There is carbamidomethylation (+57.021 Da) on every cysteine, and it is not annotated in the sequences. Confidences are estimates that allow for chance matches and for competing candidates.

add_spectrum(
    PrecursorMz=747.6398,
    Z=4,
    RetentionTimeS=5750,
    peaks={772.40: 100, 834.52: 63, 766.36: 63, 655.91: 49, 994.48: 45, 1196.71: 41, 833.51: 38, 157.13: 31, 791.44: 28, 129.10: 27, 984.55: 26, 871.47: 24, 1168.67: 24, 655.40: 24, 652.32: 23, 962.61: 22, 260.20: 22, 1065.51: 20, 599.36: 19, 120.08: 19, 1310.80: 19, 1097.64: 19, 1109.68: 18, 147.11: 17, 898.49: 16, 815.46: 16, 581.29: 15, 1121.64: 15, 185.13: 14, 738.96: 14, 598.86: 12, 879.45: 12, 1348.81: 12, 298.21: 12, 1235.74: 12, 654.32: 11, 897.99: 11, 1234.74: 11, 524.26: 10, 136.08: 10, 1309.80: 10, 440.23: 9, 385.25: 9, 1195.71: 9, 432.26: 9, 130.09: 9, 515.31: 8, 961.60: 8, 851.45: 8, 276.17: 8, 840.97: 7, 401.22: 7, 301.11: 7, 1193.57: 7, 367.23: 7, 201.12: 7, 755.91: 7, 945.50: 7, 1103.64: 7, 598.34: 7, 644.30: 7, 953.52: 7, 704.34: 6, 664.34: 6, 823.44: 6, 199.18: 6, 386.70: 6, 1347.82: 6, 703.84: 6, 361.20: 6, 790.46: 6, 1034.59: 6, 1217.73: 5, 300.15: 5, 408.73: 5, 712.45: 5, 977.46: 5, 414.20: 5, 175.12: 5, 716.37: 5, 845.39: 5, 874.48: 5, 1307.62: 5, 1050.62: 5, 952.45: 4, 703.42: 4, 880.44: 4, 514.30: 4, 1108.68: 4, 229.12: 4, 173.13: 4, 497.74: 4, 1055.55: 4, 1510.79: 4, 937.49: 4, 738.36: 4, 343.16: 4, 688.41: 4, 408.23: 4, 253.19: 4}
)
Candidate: RGFYGANLDAQNVANDIALLVPQDERK (prob. 0.99)
Mods: none | Molecular formula: C130H207N39O42 | Neutral mass: 2986.530 Da | Residues the ladder does not order: R1-F3, N15-I17, P22-D24, E25-R26
Peak annotations: 120.08 = F immonium, 129.10 = y1-18, 130.09 = y1-17, 136.08 = Y immonium, 147.11 = y1, 157.13 = int. IA-28, 185.13 = int. IA, 201.12 = int. LD-28, 229.12 = int. LD, 298.21 = int. IAL, 300.15 = int. LDA, 301.11 = int. AND, 361.20 = b3, 386.70 = y6^2, 414.20 = int. ANLD, 432.26 = y3, 440.23 = b8^2, 497.74 = b9^2, 524.26 = b4, 581.29 = b5, 652.32 = b6, 654.32 = b12^2, 703.84 = b13^2, 704.34 = b13^2+i, 755.91 = y13^2, 766.36 = b7, 772.40 = y6, 791.44 = y14^2, 840.97 = y15^2, 845.39 = b16-17^2, 851.45 = a8, 871.47 = y7, 879.45 = b8, 897.99 = y16^2, 898.49 = y16^2+i, 953.52 = y17-17^2, 977.46 = b9-17, 984.55 = y8, 994.48 = b9, 1065.51 = b10, 1097.64 = y9, 1168.67 = y10, 1193.57 = b11, 1307.62 = b12

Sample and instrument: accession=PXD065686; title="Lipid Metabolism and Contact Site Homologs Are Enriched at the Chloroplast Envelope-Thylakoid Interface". The sample was prepared from Lathyrus oleraceus. Recorded for this sample: material: chloroplast membrane fraction; extract: sucrose gradient membrane fraction, in-gel tryptic digest. The digest was prepared with trypsin. Mass spectrometer used: Orbitrap Eclipse.